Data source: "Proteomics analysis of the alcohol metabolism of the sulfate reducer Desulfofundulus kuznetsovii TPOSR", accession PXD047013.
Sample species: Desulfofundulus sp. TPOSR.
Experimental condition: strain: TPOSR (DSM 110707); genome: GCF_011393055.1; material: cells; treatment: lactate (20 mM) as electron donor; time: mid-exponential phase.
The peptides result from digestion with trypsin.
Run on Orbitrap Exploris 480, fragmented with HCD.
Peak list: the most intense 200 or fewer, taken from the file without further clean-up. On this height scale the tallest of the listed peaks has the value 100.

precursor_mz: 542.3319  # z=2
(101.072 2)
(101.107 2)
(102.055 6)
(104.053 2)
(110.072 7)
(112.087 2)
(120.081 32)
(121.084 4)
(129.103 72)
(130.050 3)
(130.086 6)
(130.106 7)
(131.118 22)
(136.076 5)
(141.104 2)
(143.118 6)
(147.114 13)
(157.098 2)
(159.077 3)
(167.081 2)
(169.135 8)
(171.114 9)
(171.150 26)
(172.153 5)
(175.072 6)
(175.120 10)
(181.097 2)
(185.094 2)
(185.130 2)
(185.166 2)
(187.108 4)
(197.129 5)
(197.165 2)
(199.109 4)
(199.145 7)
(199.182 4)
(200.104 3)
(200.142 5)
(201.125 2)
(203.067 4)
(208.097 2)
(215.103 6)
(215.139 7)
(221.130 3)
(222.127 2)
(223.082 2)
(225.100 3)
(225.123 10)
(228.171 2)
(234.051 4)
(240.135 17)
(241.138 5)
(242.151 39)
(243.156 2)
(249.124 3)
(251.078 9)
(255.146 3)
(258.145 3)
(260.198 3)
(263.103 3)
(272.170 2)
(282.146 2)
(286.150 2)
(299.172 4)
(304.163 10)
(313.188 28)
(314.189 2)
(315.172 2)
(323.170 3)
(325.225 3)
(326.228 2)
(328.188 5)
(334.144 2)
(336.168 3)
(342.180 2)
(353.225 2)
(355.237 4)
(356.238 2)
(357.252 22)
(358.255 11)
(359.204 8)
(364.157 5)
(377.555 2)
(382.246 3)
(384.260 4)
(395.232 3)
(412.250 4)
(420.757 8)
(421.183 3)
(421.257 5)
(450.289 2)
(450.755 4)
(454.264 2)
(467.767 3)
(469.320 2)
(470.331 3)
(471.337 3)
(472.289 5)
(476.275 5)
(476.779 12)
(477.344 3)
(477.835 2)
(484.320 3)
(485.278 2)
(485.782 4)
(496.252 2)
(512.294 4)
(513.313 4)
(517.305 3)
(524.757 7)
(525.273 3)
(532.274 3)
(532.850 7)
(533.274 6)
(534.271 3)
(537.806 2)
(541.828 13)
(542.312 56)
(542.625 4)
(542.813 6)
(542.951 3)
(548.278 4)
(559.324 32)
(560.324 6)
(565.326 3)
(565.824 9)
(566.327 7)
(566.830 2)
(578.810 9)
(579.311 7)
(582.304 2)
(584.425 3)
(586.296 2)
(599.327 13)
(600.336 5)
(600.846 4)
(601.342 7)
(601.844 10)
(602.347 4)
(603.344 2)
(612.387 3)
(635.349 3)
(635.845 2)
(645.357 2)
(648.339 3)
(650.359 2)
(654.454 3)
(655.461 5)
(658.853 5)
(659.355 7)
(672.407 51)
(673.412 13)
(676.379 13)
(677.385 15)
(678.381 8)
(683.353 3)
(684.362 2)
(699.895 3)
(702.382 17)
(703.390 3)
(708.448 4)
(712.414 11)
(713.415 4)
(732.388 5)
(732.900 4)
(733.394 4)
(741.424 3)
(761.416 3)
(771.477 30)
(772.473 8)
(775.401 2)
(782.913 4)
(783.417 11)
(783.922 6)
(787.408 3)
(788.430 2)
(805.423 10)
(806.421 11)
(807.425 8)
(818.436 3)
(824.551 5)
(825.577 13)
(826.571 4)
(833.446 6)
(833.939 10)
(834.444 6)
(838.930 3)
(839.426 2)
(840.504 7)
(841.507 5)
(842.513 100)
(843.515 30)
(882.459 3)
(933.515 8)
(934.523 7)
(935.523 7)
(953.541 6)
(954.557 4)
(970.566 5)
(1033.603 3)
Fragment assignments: [(842.513, "y(8)"), (672.407, "y(6)"), (242.151, "b(2)"), (559.324, "y(5)"), (843.515, "y(8) 13C"), (771.477, "y(7)"), (313.188, "b(3)"), (673.412, "y(6) 13C"), (476.779, "y(9)-H2O++"), (175.120, "y(1)"), (225.123, "b(2)-NH3"), (359.204, "y(3)"), (953.541, "y(9)-NH3"), (560.324, "y(5) 13C"), (970.566, "y(9)"), (328.188, "y(6)-NH3++"), (472.289, "y(4)"), (412.250, "b(4)"), (485.782, "y(9)++"), (384.260, "a(4)"), (299.172, "internal QAV"), (255.146, "y(2)-NH3"), (395.232, "b(4)-NH3"), (272.170, "y(2)"), (243.156, "b(2) 13C"), (314.189, "b(3) 13C"), (112.087, "immonium R-NH3"), (342.180, "y(3)-NH3"), (101.072, "immonium Q")]
Top hit: LQAVLSISPR - 99%
Modified residues: none | Formula: C48H86N14O14 | Theoretical neutral mass: 1082.6448 Da | Share of listed intensity explained: 29% | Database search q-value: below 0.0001 | Precursor neutral mass: 1082.649 Da | Residues the ladder does not order: none